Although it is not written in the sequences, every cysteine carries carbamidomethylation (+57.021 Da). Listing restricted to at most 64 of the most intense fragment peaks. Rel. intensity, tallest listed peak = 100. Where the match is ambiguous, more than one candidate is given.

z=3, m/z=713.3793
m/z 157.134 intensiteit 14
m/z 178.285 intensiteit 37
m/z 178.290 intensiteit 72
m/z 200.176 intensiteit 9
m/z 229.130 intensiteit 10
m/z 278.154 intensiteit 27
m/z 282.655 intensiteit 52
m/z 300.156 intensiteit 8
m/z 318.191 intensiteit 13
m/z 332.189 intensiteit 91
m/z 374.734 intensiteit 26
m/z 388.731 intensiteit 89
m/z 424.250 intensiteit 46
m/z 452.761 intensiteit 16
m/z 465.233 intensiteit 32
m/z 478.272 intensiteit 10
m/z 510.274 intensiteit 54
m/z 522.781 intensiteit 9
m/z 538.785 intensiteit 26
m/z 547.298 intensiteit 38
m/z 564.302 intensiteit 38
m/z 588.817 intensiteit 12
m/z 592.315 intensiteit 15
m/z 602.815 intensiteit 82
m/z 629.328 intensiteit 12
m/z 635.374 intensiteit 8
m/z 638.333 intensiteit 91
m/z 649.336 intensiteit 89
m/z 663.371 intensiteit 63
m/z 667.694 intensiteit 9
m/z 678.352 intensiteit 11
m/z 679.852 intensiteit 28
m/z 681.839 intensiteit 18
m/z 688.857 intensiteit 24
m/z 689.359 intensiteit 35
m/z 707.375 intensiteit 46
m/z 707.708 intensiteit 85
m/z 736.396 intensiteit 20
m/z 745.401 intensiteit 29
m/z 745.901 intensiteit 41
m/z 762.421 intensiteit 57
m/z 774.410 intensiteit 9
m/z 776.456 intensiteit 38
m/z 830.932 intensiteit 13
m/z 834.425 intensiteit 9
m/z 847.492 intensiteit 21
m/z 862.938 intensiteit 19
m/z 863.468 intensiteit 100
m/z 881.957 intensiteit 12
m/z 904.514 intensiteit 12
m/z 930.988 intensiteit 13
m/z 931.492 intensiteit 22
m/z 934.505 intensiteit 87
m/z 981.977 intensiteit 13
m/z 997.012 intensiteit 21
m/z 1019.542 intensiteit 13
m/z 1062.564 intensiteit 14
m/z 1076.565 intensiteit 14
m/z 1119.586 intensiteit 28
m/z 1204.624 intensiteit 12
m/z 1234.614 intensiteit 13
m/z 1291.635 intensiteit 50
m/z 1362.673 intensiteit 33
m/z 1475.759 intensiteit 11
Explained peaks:
278.154 → y2
478.272 → y4
592.315 → y5
649.336 → y6
762.421 → y7
863.468 → y8
934.505 → y9
1062.564 → y10
1119.586 → y11
1234.614 → y12
1291.635 → y13
1362.673 → y14
681.839 → y14²⁺
1475.759 → y15
465.233 → b4
564.302 → b5
282.655 → b5²⁺
663.371 → b6
332.189 → b6²⁺
776.456 → b7
388.731 → b7²⁺
847.492 → b8
424.250 → b8²⁺
904.514 → b9
452.761 → b9²⁺
1019.542 → b10
510.274 → b10²⁺
1076.565 → b11
538.785 → b11²⁺
1204.624 → b12
602.815 → b12²⁺
638.333 → b13²⁺
688.857 → b14²⁺
745.401 → b15²⁺
830.932 → b17²⁺
930.988 → b19²⁺
522.781 → y10-H2O²⁺
629.328 → b13-H2O²⁺
679.852 → b14-H2O²⁺
736.396 → b15-H2O²⁺
635.374 → a6
707.375 → prec-H2O³⁺
707.708 → prec-NH3³⁺
689.359 → b14²⁺ M+1
745.901 → b15²⁺ M+1
931.492 → b19²⁺ M+1
Hits:
  RNGHVVIAGDGQATLGNTVMK: very strong, 99%
Mods: none
Calculated mass: 2137.1062 Da
Mass error: +4.6 ppm
Share of listed intensity explained: 84%
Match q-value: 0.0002
Source protein: ATP-dependent protease subunit HslV (hslV, P0A7C0)
Taxon: Escherichia coli

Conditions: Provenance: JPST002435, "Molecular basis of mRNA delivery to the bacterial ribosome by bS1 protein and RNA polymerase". Sample source (organism): Escherichia coli. The study examines how the 30S ribosomal subunit is recruited to mRNAs by ribosomal protein bS1 and RNA polymerase, combining cryo-EM, single-molecule fluorescence and whole-cell cross-linking mass spectrometry. These runs are peptide size-exclusion fractions of one cross-linked E. coli sample enriched by RNA polymerase (RpoB) pull-down, each injected once or twice. Conditions of this sample: fraction: peptide SEC fraction 9. The proteins had been digested by trypsin. The instrument was Orbitrap Fusion Lumos, and the fragmentation method was HCD.